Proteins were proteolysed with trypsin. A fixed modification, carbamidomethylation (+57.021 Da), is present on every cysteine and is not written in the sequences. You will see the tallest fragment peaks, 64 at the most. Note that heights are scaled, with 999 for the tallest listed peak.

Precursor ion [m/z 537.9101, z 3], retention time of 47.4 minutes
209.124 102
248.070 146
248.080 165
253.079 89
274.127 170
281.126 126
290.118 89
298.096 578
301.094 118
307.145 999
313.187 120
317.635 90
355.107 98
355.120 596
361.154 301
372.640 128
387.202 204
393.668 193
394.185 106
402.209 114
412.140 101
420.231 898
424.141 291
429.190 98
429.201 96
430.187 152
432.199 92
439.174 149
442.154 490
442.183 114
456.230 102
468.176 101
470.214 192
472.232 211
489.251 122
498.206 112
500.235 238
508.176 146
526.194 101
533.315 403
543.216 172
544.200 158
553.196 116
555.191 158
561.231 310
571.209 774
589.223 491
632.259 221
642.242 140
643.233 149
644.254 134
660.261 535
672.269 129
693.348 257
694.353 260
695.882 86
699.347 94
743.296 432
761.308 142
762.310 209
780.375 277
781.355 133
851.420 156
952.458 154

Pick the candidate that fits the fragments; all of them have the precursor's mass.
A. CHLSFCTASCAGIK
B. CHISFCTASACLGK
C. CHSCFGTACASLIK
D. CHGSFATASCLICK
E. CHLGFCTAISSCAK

Option D.

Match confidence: 0.99
What each peak is: 248.070 internal SC | 290.118 y(2)-17 | 298.096 b(2) | 307.145 y(2) | 355.120 b(3) | 361.154 internal SCL | 420.231 y(3) | 424.141 b(4)-18 | 429.190 internal HGSF | 442.154 b(4) | 533.315 y(4) | 561.231 a(5) | 571.209 b(5)-18 | 589.223 b(5) | 642.242 b(6)-18 | 660.261 b(6) | 693.348 y(5) | 743.296 b(7)-18 | 761.308 b(7) | 780.375 y(6) | 851.420 y(7) | 952.458 y(8)